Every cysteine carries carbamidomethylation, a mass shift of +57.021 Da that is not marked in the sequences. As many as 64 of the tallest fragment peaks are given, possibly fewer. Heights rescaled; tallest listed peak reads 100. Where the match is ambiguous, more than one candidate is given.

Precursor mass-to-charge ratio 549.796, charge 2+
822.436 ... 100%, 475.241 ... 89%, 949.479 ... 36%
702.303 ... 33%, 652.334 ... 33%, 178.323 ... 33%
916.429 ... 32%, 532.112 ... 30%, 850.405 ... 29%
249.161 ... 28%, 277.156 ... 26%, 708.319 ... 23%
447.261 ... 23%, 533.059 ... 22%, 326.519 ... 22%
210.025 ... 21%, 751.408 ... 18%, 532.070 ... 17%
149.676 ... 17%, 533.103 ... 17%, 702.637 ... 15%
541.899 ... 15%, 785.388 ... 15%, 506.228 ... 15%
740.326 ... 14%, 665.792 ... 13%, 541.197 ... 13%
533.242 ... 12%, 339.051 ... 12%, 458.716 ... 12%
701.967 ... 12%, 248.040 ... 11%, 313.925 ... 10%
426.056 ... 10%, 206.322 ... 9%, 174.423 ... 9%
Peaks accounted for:
| m/z | ion |
|---|---|
| 652.334 | y5 |
| 751.408 | y6 |
| 822.436 | y7 |
| 277.156 | b2 |
| 447.261 | b4 |
| 249.161 | a2 |
| 506.228 | internal VYDQ |
First choice: YLAVYDQVK
Chance of being right: 0.90
Lower-ranked matches: none
Chemical formula: C52H79N11O15
Monoisotopic mass: 1097.5757 Da
Bonds covered: 3 of 8
Taxon: Staphylococcus aureus
Observed mass: 1097.577 Da

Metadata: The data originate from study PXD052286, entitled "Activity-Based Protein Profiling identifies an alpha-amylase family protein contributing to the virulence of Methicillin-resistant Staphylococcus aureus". The sample was sourced from Staphylococcus aureus. Sample details: strain: USA300 JE2; material: cells; medium: tryptic soy agar with 100 mM MgCl2; time: 24 h growth; extract: streptavidin enrichment of probe-labelled proteins. Peptides were produced with trypsin as the protease. Acquisition: CID on LTQ Orbitrap.